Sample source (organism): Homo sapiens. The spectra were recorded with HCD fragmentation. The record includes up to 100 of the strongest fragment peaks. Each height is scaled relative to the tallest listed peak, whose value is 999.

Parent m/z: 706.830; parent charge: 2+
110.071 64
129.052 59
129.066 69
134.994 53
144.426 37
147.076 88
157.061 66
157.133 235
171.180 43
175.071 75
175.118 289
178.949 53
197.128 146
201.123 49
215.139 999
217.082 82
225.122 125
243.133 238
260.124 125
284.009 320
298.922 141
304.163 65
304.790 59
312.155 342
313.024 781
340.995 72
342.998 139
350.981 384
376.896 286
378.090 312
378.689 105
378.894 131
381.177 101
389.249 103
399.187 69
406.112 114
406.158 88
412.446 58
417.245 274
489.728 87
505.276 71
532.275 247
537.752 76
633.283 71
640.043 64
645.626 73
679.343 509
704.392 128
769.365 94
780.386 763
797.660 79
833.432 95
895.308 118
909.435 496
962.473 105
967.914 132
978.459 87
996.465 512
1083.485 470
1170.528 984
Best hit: Q[Deamidated]LSSSETFDLER
Match probability: 99%
Lower-ranked matches: n/a
Molecular formula: C59H93N15O25
Monoisotopic mass: 1411.6467 Da
Share of listed intensity explained: 58%
Peak assignments: y1 = 175.118, y2 = 304.163, y3 = 417.245, y4 = 532.275, y5 = 679.343, y6 = 780.386, y7 = 909.435, y8 = 996.465, y9 = 1083.485, y10 = 1170.528, b2 = 243.133, b6 = 633.283, y8-H2O = 978.459, y8-H2O^2 = 489.728, b2-H2O = 225.122, b3-H2O = 312.155, b4-H2O = 399.187, a2 = 215.139, int(SS-CO) = 147.076, int(SS-H2O) = 157.061, int(SS) = 175.071, int(LS) = 201.123, int(SE) = 217.082